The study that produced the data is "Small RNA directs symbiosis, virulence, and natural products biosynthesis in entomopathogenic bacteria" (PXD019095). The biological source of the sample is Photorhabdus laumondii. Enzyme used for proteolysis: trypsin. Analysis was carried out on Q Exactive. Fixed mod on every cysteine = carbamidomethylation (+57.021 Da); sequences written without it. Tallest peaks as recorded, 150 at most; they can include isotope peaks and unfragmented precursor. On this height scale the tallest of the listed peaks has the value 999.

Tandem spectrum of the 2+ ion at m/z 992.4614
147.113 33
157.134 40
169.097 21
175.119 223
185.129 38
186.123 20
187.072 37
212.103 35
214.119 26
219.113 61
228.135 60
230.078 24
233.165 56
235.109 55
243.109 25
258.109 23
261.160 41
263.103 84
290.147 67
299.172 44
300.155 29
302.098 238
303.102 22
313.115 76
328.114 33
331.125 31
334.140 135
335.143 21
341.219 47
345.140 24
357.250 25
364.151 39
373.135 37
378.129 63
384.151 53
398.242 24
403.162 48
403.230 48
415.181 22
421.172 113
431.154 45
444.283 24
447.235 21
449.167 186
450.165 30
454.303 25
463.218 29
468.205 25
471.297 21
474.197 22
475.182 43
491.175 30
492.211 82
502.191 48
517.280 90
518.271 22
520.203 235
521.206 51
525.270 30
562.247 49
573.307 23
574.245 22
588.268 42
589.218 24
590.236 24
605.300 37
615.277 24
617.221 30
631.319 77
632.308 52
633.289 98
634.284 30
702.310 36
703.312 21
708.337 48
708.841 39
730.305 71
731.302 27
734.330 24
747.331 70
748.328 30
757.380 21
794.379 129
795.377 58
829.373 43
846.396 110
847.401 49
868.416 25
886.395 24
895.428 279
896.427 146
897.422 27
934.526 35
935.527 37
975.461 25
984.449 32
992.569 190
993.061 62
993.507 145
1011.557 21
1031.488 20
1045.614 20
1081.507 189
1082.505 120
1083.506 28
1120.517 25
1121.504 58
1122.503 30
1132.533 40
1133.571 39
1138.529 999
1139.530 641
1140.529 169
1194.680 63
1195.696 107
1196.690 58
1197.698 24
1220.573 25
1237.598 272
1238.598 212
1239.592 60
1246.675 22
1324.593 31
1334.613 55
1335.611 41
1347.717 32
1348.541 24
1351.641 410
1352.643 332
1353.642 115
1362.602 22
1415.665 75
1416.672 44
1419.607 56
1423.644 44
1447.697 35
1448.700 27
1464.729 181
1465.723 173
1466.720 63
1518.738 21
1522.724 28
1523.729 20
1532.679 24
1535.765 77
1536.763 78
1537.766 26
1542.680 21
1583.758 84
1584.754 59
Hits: {"ADDFALNVGWTYNNLDR": "secure, 99%"}
Elemental formula: C88H126N24O29 | Theoretical neutral mass: 1982.9123 Da | Error: -2.0 ppm | Intensity explained: 72% | Cleavages seen: 14 of 16 | Taxon: Photorhabdus laumondii | Measured neutral mass: 1982.908 Da | Order not fixed by the main ion series: A1-D2
Peak assignments:
175.12	y1
290.15	y2
403.23	y3
631.32	y5
794.38	y6
895.43	y7
1081.51	y8
1138.53	y9
1237.60	y10
1351.64	y11
1464.73	y12
1535.77	y13
187.07	b2
302.10	b3
449.17	b4
520.20	b5
633.29	b6
747.33	b7
846.40	b8
1120.52	y9-H2O
1121.50	y9-NH3
1220.57	y10-NH3
1334.61	y11-NH3
1447.70	y12-NH3
1518.74	y13-NH3
431.15	b4-H2O
502.19	b5-H2O
615.28	b6-H2O
730.31	b7-NH3
829.37	b8-NH3
886.40	b9-NH3
421.17	a4
492.21	a5
605.30	a6
157.13	internal AL-CO
185.13	internal AL
186.12	internal NV-CO
214.12	internal NV
219.11	internal FA
228.14	internal LN
235.11	internal DF-CO
263.10	internal DF
299.17	internal ALN
334.14	internal DFA
378.13	internal DDF
398.24	internal ALNV
303.10	b3 isotope
335.14	internal DFA isotope
450.17	b4 isotope
521.21	b5 isotope
634.28	b6 isotope
731.30	b7-NH3 isotope
748.33	b7 isotope
795.38	y6 isotope
847.40	b8 isotope
896.43	y7 isotope
897.42	y7 2nd isotope
1082.51	y8 isotope
1083.51	y8 2nd isotope
1122.50	y9-NH3 isotope
1139.53	y9 isotope
1140.53	y9 2nd isotope
1238.60	y10 isotope
1239.59	y10 2nd isotope
1335.61	y11-NH3 isotope
1352.64	y11 isotope
1353.64	y11 2nd isotope
1448.70	y12-NH3 isotope
1465.72	y12 isotope
1466.72	y12 2nd isotope
1536.76	y13 isotope
1537.77	y13 2nd isotope